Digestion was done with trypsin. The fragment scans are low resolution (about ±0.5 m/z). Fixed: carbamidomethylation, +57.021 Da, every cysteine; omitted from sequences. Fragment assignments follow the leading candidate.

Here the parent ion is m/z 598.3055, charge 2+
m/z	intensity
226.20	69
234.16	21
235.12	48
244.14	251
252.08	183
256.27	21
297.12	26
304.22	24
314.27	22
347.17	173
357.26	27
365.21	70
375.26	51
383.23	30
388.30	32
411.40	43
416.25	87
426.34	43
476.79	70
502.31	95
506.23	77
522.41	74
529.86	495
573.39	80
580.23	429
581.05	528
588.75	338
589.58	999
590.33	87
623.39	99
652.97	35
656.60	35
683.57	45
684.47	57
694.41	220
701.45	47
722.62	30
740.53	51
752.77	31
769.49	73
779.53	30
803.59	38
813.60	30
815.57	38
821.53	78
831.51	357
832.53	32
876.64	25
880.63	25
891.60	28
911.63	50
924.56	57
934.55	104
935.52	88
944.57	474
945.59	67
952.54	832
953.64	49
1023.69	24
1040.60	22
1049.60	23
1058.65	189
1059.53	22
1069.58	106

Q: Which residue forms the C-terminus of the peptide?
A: Lysine, i.e. K.

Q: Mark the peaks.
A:
m/z 244.14: y2 +PK
m/z 375.26: y3 +M
m/z 522.41: y4 +F
m/z 623.39: y5 +T
m/z 694.41: y6 +A
m/z 831.51: y7 +H
m/z 416.25: y7²⁺
m/z 944.57: y8 +L
m/z 1058.65: y9 +N
m/z 529.86: y9²⁺
m/z 252.08: b2 +HN
m/z 365.21: b3 +L
m/z 502.31: b4 +H
m/z 573.39: b5 +A
m/z 821.53: b7 +TF
m/z 952.54: b8 +M
m/z 1049.60: b9 +P
m/z 226.20: y2-H2O
m/z 357.26: y3-H2O
m/z 1040.60: y9-H2O
m/z 234.16: b2-H2O
m/z 235.12: b2-NH3
m/z 347.17: b3-H2O
m/z 934.55: b8-H2O
m/z 924.56: a8
m/z 589.58: parent-H2O²⁺
m/z 832.53: y7 M+1
m/z 945.59: y8 M+1
m/z 953.64: b8 M+1
m/z 1059.53: y9 M+1

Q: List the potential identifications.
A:
1. HNLHATFMPK (prob. 0.99)

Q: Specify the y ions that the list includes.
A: y2, y3, y4, y5, y6, y7, y8 and y9.

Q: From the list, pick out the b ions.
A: b2, b3, b4, b5, b7, b8 and b9.